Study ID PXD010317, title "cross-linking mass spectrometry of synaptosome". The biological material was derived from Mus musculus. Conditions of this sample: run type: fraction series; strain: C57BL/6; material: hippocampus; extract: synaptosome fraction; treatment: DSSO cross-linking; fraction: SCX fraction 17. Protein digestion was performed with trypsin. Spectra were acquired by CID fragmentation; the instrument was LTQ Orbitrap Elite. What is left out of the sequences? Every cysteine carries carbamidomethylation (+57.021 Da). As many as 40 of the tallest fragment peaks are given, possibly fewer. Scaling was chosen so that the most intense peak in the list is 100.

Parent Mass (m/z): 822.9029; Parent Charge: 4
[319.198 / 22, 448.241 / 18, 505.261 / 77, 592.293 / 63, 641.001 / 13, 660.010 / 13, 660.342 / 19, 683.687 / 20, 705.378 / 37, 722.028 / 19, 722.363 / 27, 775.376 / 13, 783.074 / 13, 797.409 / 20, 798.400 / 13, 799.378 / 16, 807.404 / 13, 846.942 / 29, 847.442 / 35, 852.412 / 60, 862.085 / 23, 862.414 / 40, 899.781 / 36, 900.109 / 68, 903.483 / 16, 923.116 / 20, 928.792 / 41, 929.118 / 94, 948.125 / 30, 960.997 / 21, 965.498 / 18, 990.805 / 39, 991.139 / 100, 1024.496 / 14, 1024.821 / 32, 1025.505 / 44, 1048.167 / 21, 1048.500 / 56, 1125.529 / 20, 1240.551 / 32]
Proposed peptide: (carb)-KPRPTRAEGSDVANAVLDGADCIM(ox)LSGETAK (50%)
Precursor neutral mass: 3287.582 Da
Peak labels: 319.20 is y3 +TAK | 448.24 is y4 +E | 505.26 is y5 +G | 592.29 is y6 +S | 705.38 is y7 +L | 852.41 is y8 +M(ox) | 965.50 is y9 +I | 1125.53 is y10 +C | 1240.55 is y11 +D | 797.41 is b15^2+ | 846.94 is b16^2+ +V | 903.48 is b17^2+ +L | 961.00 is b18^2+ +D | 641.00 is b18^3+ | 660.01 is b19^3+ +G | 683.69 is b20^3+ +A | 722.03 is b21^3+ +D | 775.38 is b22^3+ +C | 862.09 is b24^3+ +IM(ox) | 899.78 is b25^3+ +L | 928.79 is b26^3+ +S | 990.81 is b28^3+ +GE | 1024.50 is b29^3+ +T | 1048.17 is b30^3+ +A | 660.34 is b12-18^2+ | 722.36 is b21^3+ iso1 | 847.44 is b16^2+ iso1 | 862.41 is b24^3+ iso1 | 900.11 is b25^3+ iso1 | 929.12 is b26^3+ iso1 | 991.14 is b28^3+ iso1 | 1024.82 is b29^3+ iso1 | 1048.50 is b30^3+ iso1